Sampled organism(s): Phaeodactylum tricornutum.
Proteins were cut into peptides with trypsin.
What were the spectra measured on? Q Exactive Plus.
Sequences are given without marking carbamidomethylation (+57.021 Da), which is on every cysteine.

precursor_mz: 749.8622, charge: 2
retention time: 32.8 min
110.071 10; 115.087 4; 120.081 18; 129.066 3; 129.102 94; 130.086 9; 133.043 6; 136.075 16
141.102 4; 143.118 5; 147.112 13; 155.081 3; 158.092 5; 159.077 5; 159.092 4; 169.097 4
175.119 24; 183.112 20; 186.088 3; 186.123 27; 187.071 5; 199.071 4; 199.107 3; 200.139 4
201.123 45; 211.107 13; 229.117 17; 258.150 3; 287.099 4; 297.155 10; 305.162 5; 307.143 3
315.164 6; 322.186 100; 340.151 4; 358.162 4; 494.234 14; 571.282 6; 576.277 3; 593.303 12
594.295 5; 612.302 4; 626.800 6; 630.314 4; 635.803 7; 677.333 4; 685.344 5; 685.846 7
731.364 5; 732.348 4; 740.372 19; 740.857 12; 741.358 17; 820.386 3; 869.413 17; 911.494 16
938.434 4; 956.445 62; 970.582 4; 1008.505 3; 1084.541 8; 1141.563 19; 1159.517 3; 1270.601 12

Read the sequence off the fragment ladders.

The precursor at m/z 749.8622, charge 2+, has a neutral mass of 1497.710 Da.

y series | from C-terminus | start H2O + H+ (19.018):
y1 175.119: +156.101 = R
y2 322.186: +147.067 = F
y4 494.234: +172.048 = possibly D + G
y5 593.303: +99.069 = V
y6 740.372: +147.069 = F
y7 869.413: +129.041 = E
y8 956.445: +87.032 = S
y9 1084.541: +128.096 = K
y10 1141.563: +57.022 = G
y11 1270.601: +129.038 = E
From the last y ion to the whole peptide (MH+): 228.12 = possibly D + L/I, or E + V

Beginning at a proton (1.007), read the b ions from the N-terminus:
b2 229.117: +228.110 = possibly D + L/I, or E + V, or M + P
b3 358.162: +129.045 = E
b 630.314: +272.152 = a gap of unknown composition

From these steps alone: <gap 228.110>EGKSEFV<gap 172.048>FR.

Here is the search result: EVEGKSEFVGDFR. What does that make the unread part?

The gap of 228.110 is EV, calculated 228.111.
The gap of 172.048 is GD, calculated 172.048.
Its calculated mass is 1497.710 Da, and the precursor gives 1497.710.

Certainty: 99%
Assigned peaks: F immonium 120.081, y(1)-NH3+ 158.092, internal EG-CO 159.077, y(1)+ 175.119, internal GK 186.123, internal EG 187.071, a(2)+ 201.123, b(2)-H2O+ 211.107, b(2)+ 229.117, internal EGK-H2O 297.155, y(2)-NH3+ 305.162, b(6)-NH3++ 307.143, internal EGK 315.164, y(2)+ 322.186, b(3)-H2O+ 340.151, b(3)+ 358.162, y(4)+ 494.234, y(10)++ 571.282, y(5)-NH3+ 576.277, y(5)+ 593.303, b(6)-H2O+ 612.302, y(11)-H2O++ 626.800, b(6)+ 630.314, y(11)++ 635.803, y(12)++ 685.344, y(12)++ M+1 685.846, y(6)+ 740.372, precursor-H2O++ 740.857, precursor-H2O++ M+1 741.358, y(7)+ 869.413, y(8)-H2O+ 938.434, y(8)+ 956.445, y(9)+ 1084.541, y(10)+ 1141.563, b(11)-H2O+ 1159.517, y(11)+ 1270.601